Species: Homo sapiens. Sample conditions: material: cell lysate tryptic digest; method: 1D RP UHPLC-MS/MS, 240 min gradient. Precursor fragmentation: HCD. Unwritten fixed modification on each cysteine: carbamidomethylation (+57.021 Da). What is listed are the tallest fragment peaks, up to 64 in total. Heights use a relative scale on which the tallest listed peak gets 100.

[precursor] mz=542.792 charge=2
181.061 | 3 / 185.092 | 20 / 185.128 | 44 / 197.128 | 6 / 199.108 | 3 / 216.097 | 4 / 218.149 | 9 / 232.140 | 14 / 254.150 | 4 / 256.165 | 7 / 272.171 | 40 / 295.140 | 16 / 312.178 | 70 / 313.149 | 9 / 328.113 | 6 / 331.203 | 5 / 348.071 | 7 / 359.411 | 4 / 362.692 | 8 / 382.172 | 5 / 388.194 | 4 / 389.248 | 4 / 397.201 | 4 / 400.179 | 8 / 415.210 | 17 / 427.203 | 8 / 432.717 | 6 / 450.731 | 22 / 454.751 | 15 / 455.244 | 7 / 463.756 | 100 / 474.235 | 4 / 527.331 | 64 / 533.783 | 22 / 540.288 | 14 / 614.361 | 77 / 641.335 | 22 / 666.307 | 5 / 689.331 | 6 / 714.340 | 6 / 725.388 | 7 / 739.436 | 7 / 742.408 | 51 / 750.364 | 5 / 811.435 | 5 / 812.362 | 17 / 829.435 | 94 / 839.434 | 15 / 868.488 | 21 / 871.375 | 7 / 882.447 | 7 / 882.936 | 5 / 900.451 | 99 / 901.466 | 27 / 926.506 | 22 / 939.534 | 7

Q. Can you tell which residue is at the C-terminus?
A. Arginine, written R.

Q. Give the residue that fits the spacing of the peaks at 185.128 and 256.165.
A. For a gap of 71.037, the match is alanine (A), with residue mass 71.037.

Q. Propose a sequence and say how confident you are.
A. AIASTTLDHR
Conf.: almost certain, 99%

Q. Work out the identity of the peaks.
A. 185.13 (b2); 256.17 (b3); 312.18 (y2); 362.69 (y6-H2O²⁺); 415.21 (y7²⁺); 427.20 (y3); 450.73 (y8²⁺); 533.78 (p-H2O²⁺); 540.29 (y4); 641.34 (y5); 882.45 (y8-H2O); 900.45 (y8)

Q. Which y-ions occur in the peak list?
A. y2, y3, y4, y5, y7 and y8.

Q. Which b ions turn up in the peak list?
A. b2 and b3.

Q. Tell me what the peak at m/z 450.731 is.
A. m/z 450.731 is due to y8²⁺, that is, the last 8 residues (ASTTLDHR), charge 2+.

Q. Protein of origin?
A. Transportin-3 (TNPO3, Q9Y5L0), residues 780 to 789.